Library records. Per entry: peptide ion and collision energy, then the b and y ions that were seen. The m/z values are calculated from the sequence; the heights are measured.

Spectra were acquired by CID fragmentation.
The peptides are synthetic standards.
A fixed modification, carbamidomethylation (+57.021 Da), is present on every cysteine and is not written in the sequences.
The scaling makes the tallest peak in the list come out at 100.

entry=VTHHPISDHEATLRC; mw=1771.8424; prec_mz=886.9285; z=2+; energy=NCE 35
MZ | Int. | annotation
335.150 | 1 | y2+
338.182 | 5 | b3+
444.222 | 1 | b8++
448.234 | 3 | y3+
475.241 | 19 | b4+
501.227 | 1 | y8++
512.752 | 1 | b9++
544.743 | 1 | y9++
549.281 | 2 | y4+
572.294 | 1 | b5+
601.285 | 1 | y10++
612.791 | 1 | b11++
620.318 | 10 | y5+
649.812 | 4 | y11++
663.315 | 1 | b12++
685.378 | 4 | b6+
718.341 | 20 | y12++
719.857 | 2 | b13++
749.361 | 3 | y6+
772.410 | 2 | b7+
786.870 | 24 | y13++
797.908 | 11 | b14++
837.394 | 7 | y14++
1001.447 | 5 | y8+
1024.496 | 1 | b9+
1088.479 | 9 | y9+
1153.538 | 4 | b10+
1201.563 | 6 | y10+
1224.576 | 2 | b11+
1298.616 | 100 | y11+
1325.623 | 1 | b12+
1435.675 | 10 | y12+
1438.707 | 1 | b13+
1572.734 | 1 | y13+
1594.808 | 1 | b14+

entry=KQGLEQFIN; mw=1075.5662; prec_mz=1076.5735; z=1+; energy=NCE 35
MZ | Int. | annotation
314.182 | 1 | b3+
393.213 | 1 | y3+
427.266 | 2 | b4+
521.272 | 3 | y4+
556.309 | 9 | b5+
650.314 | 1 | y5+
684.367 | 9 | b6+
763.398 | 1 | y6+
820.420 | 2 | y7+
831.436 | 24 | b7+
944.520 | 100 | b8+
948.479 | 7 | y8+

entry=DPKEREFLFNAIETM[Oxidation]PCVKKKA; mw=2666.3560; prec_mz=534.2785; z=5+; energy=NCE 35
MZ | Int. | annotation
171.095 | 1 | b3++
209.447 | 1 | b5+++
213.087 | 1 | b2+
218.150 | 1 | y2+
235.616 | 1 | b4++
245.151 | 1 | y6+++
252.461 | 1 | b6+++
277.502 | 1 | y7+++
287.208 | 1 | y5++
301.484 | 1 | b7+++
313.666 | 1 | b5++
326.514 | 1 | y8+++
339.178 | 1 | b8+++
341.182 | 1 | b3+
346.245 | 1 | y3+
360.196 | 2 | y9+++
367.223 | 1 | y6++
378.188 | 1 | b6++
388.201 | 1 | b9+++
403.211 | 2 | y10+++
415.749 | 4 | y7++
440.905 | 8 | y11+++
464.584 | 3 | y12+++
474.340 | 2 | y4+
487.589 | 4 | b12+++
489.267 | 6 | y8++
502.599 | 1 | y13+++
508.264 | 18 | b8++
530.603 | 1 | b13+++
573.408 | 2 | y5+
581.798 | 5 | b9++
589.316 | 1 | y15+++
604.312 | 100 | y10++
626.326 | 2 | b5+
638.820 | 17 | b10++
645.649 | 6 | b16+++
660.854 | 14 | y11++
674.338 | 88 | b11++
696.373 | 4 | y12++
730.880 | 5 | b12++
733.387 | 1 | y18+++
733.439 | 1 | y6+
753.394 | 1 | y13++
755.368 | 3 | b6+
774.713 | 1 | b19+++
776.401 | 1 | y19+++
795.402 | 2 | b13++
817.412 | 1 | b20+++
819.099 | 1 | y20+++
830.492 | 1 | y7+
845.925 | 1 | b14++
851.450 | 1 | y21+++
883.471 | 1 | y15++
902.437 | 1 | b7+
919.443 | 1 | b15++
977.527 | 1 | y8+
1015.521 | 1 | b8+
1021.526 | 1 | y17++
1078.575 | 1 | y9+
1097.519 | 1 | b18++
1099.577 | 1 | y18++
1162.589 | 1 | b9+
1207.617 | 1 | y10+
1276.632 | 1 | b10+
1276.672 | 1 | y21++